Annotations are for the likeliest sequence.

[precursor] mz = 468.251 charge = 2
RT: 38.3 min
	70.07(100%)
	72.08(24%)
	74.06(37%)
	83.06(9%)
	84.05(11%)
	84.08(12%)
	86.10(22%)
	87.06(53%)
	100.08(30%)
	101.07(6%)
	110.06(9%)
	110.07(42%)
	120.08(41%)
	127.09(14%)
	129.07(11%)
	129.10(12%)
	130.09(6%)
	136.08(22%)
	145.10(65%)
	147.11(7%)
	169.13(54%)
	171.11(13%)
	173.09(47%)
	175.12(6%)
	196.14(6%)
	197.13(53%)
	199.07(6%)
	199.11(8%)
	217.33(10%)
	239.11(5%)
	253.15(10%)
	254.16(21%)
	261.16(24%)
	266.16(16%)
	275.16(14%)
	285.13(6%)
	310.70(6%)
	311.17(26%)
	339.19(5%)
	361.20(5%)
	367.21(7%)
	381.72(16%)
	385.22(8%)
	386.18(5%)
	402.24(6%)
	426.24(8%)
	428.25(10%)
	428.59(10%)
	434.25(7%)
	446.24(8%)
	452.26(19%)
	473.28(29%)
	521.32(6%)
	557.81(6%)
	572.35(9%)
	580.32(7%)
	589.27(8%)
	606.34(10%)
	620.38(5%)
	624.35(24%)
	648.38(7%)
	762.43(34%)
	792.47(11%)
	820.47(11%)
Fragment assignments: 175.12 y1 +R; 402.24 y3 +QV; 473.28 y4 +A; 572.35 y5 +V; 385.22 y3-17; 199.07 b2-18; 72.08 imm. V; 84.05 imm. E-18; 101.07 imm. Q; 120.08 imm. F
Proposed sequence: ESFVAQVR (probable, 90%)
Modifications: none | Molecular formula: C41H66N12O13 | Backbone bonds with an ion: 4 of 7 | From protein: Serine/threonine-protein kinase WNK1 (Wnk1, P83741) | Species: Mus musculus | Observed mass: 934.487 Da | Order taken from the database: E1-F3, Q6-V7

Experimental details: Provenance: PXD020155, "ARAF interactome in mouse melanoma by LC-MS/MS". Species: Mus musculus. The sample: strain: NRAS-mutated mouse melanoma cells; material: cultured melanoma cells; medium: HAM F-12 with 10% fetal bovine serum; extract: anti-ARAF immunoprecipitation, on-bead tryptic digest. The enzyme used for digestion was trypsin. Setup: Q Exactive HF-X, HCD.